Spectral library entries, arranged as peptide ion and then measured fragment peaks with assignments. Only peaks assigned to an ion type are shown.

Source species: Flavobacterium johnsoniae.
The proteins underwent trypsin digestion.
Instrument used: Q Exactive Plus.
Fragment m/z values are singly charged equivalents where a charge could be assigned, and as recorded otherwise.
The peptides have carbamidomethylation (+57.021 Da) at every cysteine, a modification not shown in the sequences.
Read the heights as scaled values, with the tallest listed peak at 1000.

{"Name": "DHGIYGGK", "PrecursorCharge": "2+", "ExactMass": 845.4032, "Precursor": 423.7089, "peakList": {"129.1020": [1000, "y1-H2O"], "594.3250": [993, "y6"], "253.0932": [870, "b2"], "731.3831": [792, "y7"], "310.1134": [487, "b3"], "147.1126": [396, "y1"], "130.0861": [375, "y1-NH3"], "136.0754": [276, "immonium Y"], "261.1553": [274, "y3"], "414.7062": [262, "precursor-H2O²⁺"], "225.0966": [181, "a2"]}}
Conf.: firm

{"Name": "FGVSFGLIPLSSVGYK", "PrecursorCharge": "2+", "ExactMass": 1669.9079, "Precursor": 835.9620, "peakList": {"850.4663": [1000, "y8"], "1133.6548": [300, "y11"], "963.5464": [228, "y9"], "211.1441": [138, "internal-IP"], "205.0970": [135, "b2"], "120.0807": [121, "immonium F"], "1367.7611": [101, "y13"], "466.2634": [92, "y4"], "1280.7133": [85, "y12"], "367.1974": [77, "y3"], "1076.6322": [71, "y10"], "640.3275": [61, "y6"], "373.1863": [59, "b4-H2O"], "183.1493": [52, "internal-IP-CO"], "292.1288": [51, "internal-SFG"], "405.2132": [49, "internal-SFGL"], "129.1019": [47, "y1-H2O"], "318.1810": [35, "internal-FGL"], "553.2996": [33, "y5"], "207.1124": [30, "internal-SF-CO"], "708.3749": [28, "b7"], "680.3726": [28, "a7"], "304.1645": [27, "b3"], "147.1128": [26, "y1"], "832.4612": [24, "y8-H2O"], "136.0753": [24, "immonium Y"], "391.1951": [23, "b4"], "187.1075": [22, "internal-VS"], "298.1751": [19, "internal-PLS"], "171.1131": [18, "internal-GL"], "244.1295": [18, "internal-GVS"], "226.1185": [17, "internal-GVS-H2O"], "235.1074": [15, "internal-SF"], "520.2623": [13, "b5-H2O"]}}
Conf.: firm

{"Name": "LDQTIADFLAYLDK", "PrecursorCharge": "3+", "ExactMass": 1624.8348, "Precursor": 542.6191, "peakList": {"120.0805": [1000, "immonium F"], "609.3220": [989, "y5"], "262.1395": [480, "y2"], "538.2847": [447, "y4"], "722.4084": [398, "y6"], "375.2221": [367, "y3"], "440.2133": [231, "b4-H2O"], "136.0750": [221, "immonium Y"], "147.1126": [188, "y1"], "458.2229": [185, "b4"], "348.1930": [132, "internal-LAY"], "130.0854": [106, "y1-NH3"], "757.3638": [105, "b7"], "553.2983": [100, "b5-H2O"]}}
Conf.: firm